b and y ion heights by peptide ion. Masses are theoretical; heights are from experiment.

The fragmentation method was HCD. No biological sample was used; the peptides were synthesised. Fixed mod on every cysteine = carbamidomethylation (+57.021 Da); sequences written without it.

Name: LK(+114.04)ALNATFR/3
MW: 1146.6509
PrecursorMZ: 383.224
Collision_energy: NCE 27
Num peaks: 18
161.597 1 y2 2+
175.119 25 y1
212.121 5 y3 2+
247.640 2 y4 2+
322.187 100 y2
327.700 5 b5 2+
356.229 12 b2
363.219 2 b6 2+
413.743 3 b7 2+
423.235 96 y3
427.266 35 b3
494.272 66 y4
540.350 24 b4
608.315 39 y5
654.393 19 b5
721.399 3 y6
725.430 5 b6
792.436 6 y7

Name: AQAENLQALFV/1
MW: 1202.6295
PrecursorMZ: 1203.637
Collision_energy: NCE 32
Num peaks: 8
200.103 71 b2
265.155 7 y2
271.140 45 b3
400.183 20 b4
514.226 26 b5
627.310 100 b6
755.368 14 b7
826.405 31 b8

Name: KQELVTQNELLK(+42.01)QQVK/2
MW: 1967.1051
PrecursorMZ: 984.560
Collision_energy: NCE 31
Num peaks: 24
147.113 12 y1
246.181 10 y2
257.161 22 b2
374.240 19 y3
386.203 25 b3
499.287 35 b4
502.298 43 y4
598.356 65 b5
672.404 82 y5
699.404 23 b6
785.488 41 y6
827.462 8 b7
898.572 32 y7
1027.615 25 y8
1070.548 10 b9
1141.658 49 y9
1183.632 22 b10
1269.716 25 y10
1296.716 32 b11
1370.764 100 y11
1466.821 10 b12
1469.832 43 y12
1582.916 24 y13
1711.959 22 y14

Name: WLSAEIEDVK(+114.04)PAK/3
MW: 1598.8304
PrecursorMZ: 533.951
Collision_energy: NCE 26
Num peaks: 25
147.113 19 y1
218.150 2 y2
279.174 8 y4 2+
300.171 33 b2
315.203 100 y3
328.708 9 y5 2+
386.222 9 y6 2+
387.203 4 b3
450.743 8 y7 2+
507.285 11 y8 2+
557.341 69 y4
571.806 7 y9 2+
587.282 31 b5
607.325 15 y10 2+
650.841 70 y11 2+
656.409 26 y5
700.366 26 b6
707.383 24 y12 2+
771.436 70 y6
829.409 6 b7
900.479 53 y7
944.436 17 b8
1013.563 18 y8
1043.504 4 b9
1142.605 6 y9

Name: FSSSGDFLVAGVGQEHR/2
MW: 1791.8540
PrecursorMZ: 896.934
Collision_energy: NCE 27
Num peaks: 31
175.119 9 y1
235.108 4 b2
312.178 10 y2
441.220 6 y3
466.193 2 b5
569.279 5 y4
581.220 11 b6
606.828 3 y11 2+
626.300 36 y5
664.341 2 y12 2+
692.852 4 y13 2+
725.369 9 y6
728.289 7 b7
736.368 7 y14 2+
779.884 16 y15 2+
782.390 56 y7
841.373 11 b8
853.427 100 y8
940.441 10 b9
952.496 61 y9
1011.478 6 b10
1065.580 30 y10
1068.500 2 b11
1167.568 3 b12
1212.648 15 y11
1327.675 5 y12
1384.697 9 y13
1471.729 3 y14
1481.691 1 b15
1558.761 2 y15
1618.750 2 b16

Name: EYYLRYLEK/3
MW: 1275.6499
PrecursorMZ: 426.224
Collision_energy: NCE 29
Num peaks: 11
147.113 22 y1
276.155 8 y2
354.706 34 y5 2+
389.239 4 y3
411.248 72 y6 2+
492.779 100 y7 2+
552.303 6 y4
574.311 9 y8 2+
708.404 5 y5
821.488 4 y6
1001.509 2 b7

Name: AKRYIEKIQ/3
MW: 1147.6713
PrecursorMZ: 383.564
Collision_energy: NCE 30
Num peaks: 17
147.076 100 y1
200.139 3 b2
260.160 42 y2
316.698 6 b5 2+
356.240 12 b3
381.219 15 b6 2+
388.255 24 y3
445.266 42 b7 2+
475.277 67 y7 2+
501.808 30 b8 2+
517.298 39 y4
519.304 15 b4
539.324 97 y8 2+
630.382 6 y5
632.388 12 b5
761.430 42 b6
889.525 15 b7

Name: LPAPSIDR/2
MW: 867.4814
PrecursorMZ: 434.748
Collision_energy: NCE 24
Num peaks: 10
175.119 4 y1
211.144 20 b2
282.181 13 b3
294.161 28 y5 2+
329.680 7 y6 2+
378.206 100 y7 2+
490.262 4 y4
587.315 65 y5
658.352 32 y6
755.405 14 y7

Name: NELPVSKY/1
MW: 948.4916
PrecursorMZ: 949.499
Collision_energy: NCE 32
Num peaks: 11
244.093 54 b2
310.176 16 y2
357.177 44 b3
397.208 35 y3
454.230 14 b4
496.277 4 y4
553.298 5 b5
593.329 100 y5
640.330 4 b6
706.413 14 y6
835.456 2 y7

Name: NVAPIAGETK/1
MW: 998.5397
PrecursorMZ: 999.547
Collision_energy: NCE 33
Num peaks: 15
147.113 2 y1
214.119 20 b2
248.160 11 y2
285.156 20 b3
377.203 2 y3
382.208 7 b4
434.225 22 y4
495.293 3 b5
505.262 44 y5
566.330 4 b6
618.346 4 y6
715.398 100 y7
752.394 5 b8
786.436 34 y8
885.504 5 y9

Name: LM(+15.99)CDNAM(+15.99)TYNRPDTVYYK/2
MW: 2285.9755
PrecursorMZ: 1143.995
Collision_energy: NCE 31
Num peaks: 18
147.113 29 y1
261.127 27 b2
310.176 100 y2
421.157 8 b3
473.239 93 y3
536.184 9 b4
572.308 11 y4
673.356 46 y5
721.264 11 b6
876.406 27 y14 2+
885.435 24 y7
1013.935 18 y16 2+
1041.536 15 y8
1155.579 18 y9
1318.643 24 y10
1419.690 27 y11
1614.635 8 b13
1751.806 12 y14